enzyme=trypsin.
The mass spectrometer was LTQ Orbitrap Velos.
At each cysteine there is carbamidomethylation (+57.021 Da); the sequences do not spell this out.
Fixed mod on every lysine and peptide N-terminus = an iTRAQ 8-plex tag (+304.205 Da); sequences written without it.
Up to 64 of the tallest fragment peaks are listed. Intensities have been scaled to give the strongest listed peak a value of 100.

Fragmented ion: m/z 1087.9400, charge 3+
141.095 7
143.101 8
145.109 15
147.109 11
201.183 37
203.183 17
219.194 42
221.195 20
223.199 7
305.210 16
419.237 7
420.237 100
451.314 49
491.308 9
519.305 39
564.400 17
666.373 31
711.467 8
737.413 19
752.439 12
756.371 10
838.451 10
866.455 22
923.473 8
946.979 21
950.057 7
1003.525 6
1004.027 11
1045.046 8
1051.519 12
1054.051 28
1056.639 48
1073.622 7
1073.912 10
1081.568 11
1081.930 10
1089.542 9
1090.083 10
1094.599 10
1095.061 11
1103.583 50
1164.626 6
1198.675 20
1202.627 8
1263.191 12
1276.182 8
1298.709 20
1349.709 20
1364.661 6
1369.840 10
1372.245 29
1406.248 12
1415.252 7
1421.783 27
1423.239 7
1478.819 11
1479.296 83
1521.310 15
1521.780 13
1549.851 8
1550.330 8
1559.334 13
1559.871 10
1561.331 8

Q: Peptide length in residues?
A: The peptide is 25 residues long.

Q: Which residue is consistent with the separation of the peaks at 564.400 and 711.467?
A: A gap of 147.067 fits phenylalanine (F), residue mass 147.068.

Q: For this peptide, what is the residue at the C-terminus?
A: Lysine, i.e. K.

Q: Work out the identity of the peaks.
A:
  451.314 y1 +K
  564.400 y2 +L
  711.467 y3 +F
  1056.639 y6 +PTF
  1369.840 y9 +LTV
  1198.675 y20^2
  1263.191 y21^2 +E
  1298.709 y22^2 +A
  1372.245 y23^2 +F
  1421.783 y24^2 +V
  420.237 b1 +D
  519.305 b2 +V
  666.373 b3 +F
  737.413 b4 +A
  866.455 b5 +E
  923.473 b6 +G
  1051.519 b8 +GA
  1164.626 b9 +L
  946.979 b16^2
  1003.525 b17^2 +L
  1054.051 b18^2 +T
  1103.583 b19^2 +V
  1202.627 b21^2 +PT
  1276.182 b22^2 +F
  1349.709 b23^2 +F
  1406.248 b24^2 +L
  1045.046 b18-H2O^2
  1095.061 b19-NH3^2
  491.308 a2
  1081.930 p-H2O^3
  305.210 cleaved tag
  1004.027 b17^2 isotope

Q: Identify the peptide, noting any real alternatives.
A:
#1 DVFAEGGALAEISRGDLTVPTFFLK, probability 0.99